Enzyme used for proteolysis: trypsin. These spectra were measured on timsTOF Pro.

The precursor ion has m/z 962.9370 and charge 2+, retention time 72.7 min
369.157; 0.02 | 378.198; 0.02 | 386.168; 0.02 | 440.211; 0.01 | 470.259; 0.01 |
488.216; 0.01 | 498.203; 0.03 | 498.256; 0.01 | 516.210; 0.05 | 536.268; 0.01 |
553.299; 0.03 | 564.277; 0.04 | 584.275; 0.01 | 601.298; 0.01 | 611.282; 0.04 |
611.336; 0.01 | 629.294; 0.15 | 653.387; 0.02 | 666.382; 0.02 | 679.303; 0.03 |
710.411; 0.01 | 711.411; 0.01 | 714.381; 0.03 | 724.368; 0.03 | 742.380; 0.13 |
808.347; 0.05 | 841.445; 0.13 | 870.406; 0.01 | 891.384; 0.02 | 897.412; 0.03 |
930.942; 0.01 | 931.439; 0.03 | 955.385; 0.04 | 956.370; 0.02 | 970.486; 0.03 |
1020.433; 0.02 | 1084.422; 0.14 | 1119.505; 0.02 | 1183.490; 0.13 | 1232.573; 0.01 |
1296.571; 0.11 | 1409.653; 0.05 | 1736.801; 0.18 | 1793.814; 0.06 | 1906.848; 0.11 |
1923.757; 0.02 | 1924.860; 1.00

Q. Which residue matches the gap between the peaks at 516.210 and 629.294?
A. They sit 113.084 apart, and that matches leucine or isoleucine (L/I) (residue mass 113.084).

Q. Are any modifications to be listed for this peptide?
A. Yes, the peptide carries oxidation on M10.

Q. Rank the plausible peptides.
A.
- MGPTELLVEM(+15.99)EDWSGSK: confident, 99%

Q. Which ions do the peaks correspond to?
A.
- y4, 378.198
- y5, 564.277
- y6, 679.303
- y7, 808.347
- y8, 955.385
- y9, 1084.422
- y10, 1183.490
- y11, 1296.571
- y12, 1409.653
- y15, 1736.801
- y16, 1793.814
- y16^2, 897.412
- b5, 516.210
- b6, 629.294
- b7, 742.380
- b8, 841.445
- b9, 970.486
- y8-64, 891.384
- y11-64, 1232.573
- b4-18, 369.157
- b5-18, 498.203
- b6-18, 611.282
- b7-18, 724.368
- a5, 488.216
- a6, 601.298
- a7, 714.381
- precursor, 1924.860
- int(PTELLV), 653.387